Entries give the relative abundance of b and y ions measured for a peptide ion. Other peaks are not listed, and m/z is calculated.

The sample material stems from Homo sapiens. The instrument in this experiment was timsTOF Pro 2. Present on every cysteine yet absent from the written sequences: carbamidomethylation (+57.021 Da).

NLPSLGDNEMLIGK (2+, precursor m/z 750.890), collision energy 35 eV
228.134	41	b2
317.218	25	y3
561.343	43	y5
697.352	41	b7
804.428	57	y7
976.477	100	y9
1089.561	35	y10
1176.593	50	y11
1184.562	45	b11
1273.646	8	y12

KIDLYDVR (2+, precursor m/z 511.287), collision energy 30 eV
242.186	13	b2
274.187	40	y2
357.213	11	b3
389.214	11	y3
470.297	9	b4
552.278	12	y4
665.362	45	y5
748.388	17	b6
780.389	76	y6
847.456	14	b7
893.473	100	y7

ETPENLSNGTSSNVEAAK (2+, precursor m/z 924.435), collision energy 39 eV
418.230	15	y4
631.341	61	y6
684.320	70	b6
718.373	61	y7
771.352	54	b7
805.405	100	y8
906.453	72	y9
963.474	67	y10

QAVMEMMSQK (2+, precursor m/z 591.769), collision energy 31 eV
275.171	6	y2
299.171	30	b3
362.203	35	y3
493.244	25	y4
559.254	18	b5
624.284	71	y5
690.295	5	b6
753.327	45	y6
821.335	12	b7
884.367	100	y7
908.367	3	b8
983.436	40	y8
1054.473	11	y9